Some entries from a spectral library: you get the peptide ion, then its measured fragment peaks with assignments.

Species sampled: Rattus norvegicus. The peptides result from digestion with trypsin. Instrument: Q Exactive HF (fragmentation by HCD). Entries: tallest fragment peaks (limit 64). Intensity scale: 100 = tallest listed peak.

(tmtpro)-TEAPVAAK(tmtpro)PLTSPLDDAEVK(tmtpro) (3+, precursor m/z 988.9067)
120.081: 8
136.076: 17
138.055: 25
156.077: 6
168.065: 10
173.150: 6
174.160: 6
175.119: 19
179.170: 8
183.149: 17
186.076: 7
204.087: 25
210.143: 53
230.170: 60
232.177: 13
233.180: 22
248.194: 7
268.165: 9 int(APV)
304.025: 31
305.214: 75 cleaved tag
323.225: 15
326.171: 9 int(PLD)
376.251: 10
388.288: 51
406.262: 36 b1
441.197: 9 int(PLDD)
450.317: 7
451.320: 100 y1
461.303: 8
504.346: 10 int(AK(tmtpro))
507.309: 10 a2
512.235: 6 int(PLDDA)
521.758: 7
535.305: 62 b2
550.388: 39 y2
562.314: 9
575.383: 10 int(AAK(tmtpro))
578.347: 17 a3
603.377: 9
605.340: 8
606.342: 78 b3
641.277: 10 int(PLDDAE)
674.923: 11
679.431: 16 y3
688.923: 59 b8(2+)
703.394: 6 b4
750.467: 30 y4
771.506: 21 int(PVAAK(tmtpro))
774.466: 10 a5
793.989: 12 b10(2+)
802.463: 33 b5
842.542: 7
844.516: 7 b11(2+)
865.494: 17 y5
873.500: 25 b6
944.538: 19 b7
961.563: 15
1016.470: 9
1190.657: 27 y8
1217.703: 7
1219.705: 6
1277.686: 9 y9
1376.834: 11 b8
1588.875: 20 y12
Confidence in the match: very high, 99%

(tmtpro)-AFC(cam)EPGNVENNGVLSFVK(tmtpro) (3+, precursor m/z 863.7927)
120.081: 21 immonium F
136.076: 10
172.072: 6 int(GN)
175.119: 8
209.755: 7
209.761: 16
224.103: 9
226.118: 9
229.093: 7 int(NN)
229.118: 8 int(VE)
230.170: 35
233.180: 14
241.129: 7
269.087: 6
269.124: 26 int(PGN)
271.140: 5 int(GNV)
286.115: 11 int(NNG)
304.023: 10
305.214: 37 cleaved tag
323.171: 5
323.225: 11
340.198: 5
341.145: 7
348.257: 9 a1
368.193: 8 int(PGNV)
376.251: 29 b1
388.288: 13
390.303: 13
397.147: 6
404.282: 6
415.157: 7 int(ENNG)
418.298: 33
420.241: 5
434.167: 5
450.317: 5
451.320: 98 y1
487.299: 8
491.293: 11
497.235: 7 int(PGNVE)
517.366: 5
523.320: 26 b2
548.372: 6
550.388: 44 y2
565.367: 13
590.293: 17
590.363: 8
592.341: 8
655.356: 9 a3
678.451: 13
683.350: 31 b3
697.456: 17 y3
721.384: 6
777.520: 6
784.398: 20 a4
784.488: 26 y4
797.367: 8
811.391: 9
812.393: 100 b4
897.573: 26 y5
905.577: 6
966.468: 8 b6
1080.510: 22 b7
1108.644: 5
1179.580: 10 b8
Confidence in the match: very high, 99%